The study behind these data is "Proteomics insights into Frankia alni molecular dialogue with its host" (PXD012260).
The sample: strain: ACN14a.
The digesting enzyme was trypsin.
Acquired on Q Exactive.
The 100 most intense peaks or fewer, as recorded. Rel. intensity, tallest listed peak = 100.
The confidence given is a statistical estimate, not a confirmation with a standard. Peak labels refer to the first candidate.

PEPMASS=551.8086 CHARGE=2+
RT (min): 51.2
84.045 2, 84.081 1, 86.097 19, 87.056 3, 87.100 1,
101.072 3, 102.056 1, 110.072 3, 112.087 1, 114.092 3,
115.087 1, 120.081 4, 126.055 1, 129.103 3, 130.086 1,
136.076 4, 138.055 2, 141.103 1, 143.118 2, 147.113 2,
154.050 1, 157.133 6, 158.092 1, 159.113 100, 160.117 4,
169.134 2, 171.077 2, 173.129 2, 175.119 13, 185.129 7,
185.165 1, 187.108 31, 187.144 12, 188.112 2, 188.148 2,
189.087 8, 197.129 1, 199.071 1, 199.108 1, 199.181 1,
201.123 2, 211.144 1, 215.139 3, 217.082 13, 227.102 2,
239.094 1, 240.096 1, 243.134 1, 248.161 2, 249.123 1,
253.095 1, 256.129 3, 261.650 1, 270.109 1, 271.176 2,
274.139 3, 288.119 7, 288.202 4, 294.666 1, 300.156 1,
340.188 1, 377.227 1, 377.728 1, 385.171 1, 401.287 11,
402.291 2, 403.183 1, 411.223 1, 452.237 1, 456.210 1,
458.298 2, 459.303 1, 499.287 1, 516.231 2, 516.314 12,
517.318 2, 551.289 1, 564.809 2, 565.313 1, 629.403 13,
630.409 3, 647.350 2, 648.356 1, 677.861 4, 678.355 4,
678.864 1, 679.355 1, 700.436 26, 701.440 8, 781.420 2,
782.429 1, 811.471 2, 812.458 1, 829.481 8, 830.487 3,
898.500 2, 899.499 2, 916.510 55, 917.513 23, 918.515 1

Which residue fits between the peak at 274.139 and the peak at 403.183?
A residue mass of 129.043, that of glutamate (E), matches the observed gap of 129.044.

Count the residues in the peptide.
The peptide has 10 residues.

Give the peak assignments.
y1 +R: 175.119
y2 +L: 288.202
y3 +I: 401.287
y4 +D: 516.314
y5 +L: 629.403
y6 +A: 700.436
y7 +E: 829.481
y8 +S: 916.510
b2 +SV: 187.108
b3 +S: 274.139
b4 +E: 403.183
y1-17: 158.092
y2-17: 271.176
y4-17: 499.287
y7-18: 811.471
y7-17: 812.458
y8-18: 898.500
b3-18: 256.129
b4-18: 385.171
b5-18: 456.210
a2: 159.113
internal AL-28: 157.133
internal AL: 185.129
internal SE-28: 189.087
internal SE-18: 199.071
internal SE: 217.082
internal SEA-18: 270.109
internal SEA: 288.119
internal ALD: 300.156
Imm-E-18: 84.045
Imm-L/I: 86.097
Imm-E: 102.056
Imm-R-17: 112.087
Imm-L/I M+1: 87.100
a2 M+1: 160.117
b2 M+1: 188.112
y3 M+1: 402.291
y4 M+1: 517.318
y5 M+1: 630.409
y6 M+1: 701.440
y7 M+1: 830.487
y8-18 M+1: 899.499
y8 M+1: 917.513
y8 M+2: 918.515

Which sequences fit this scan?
1) SVSEALDILR: 99%

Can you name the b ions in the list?
b2, b3 and b4.

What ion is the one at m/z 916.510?
m/z 916.510 is identified as y8, representing the last 8 residues (SEALDILR), charge 1+.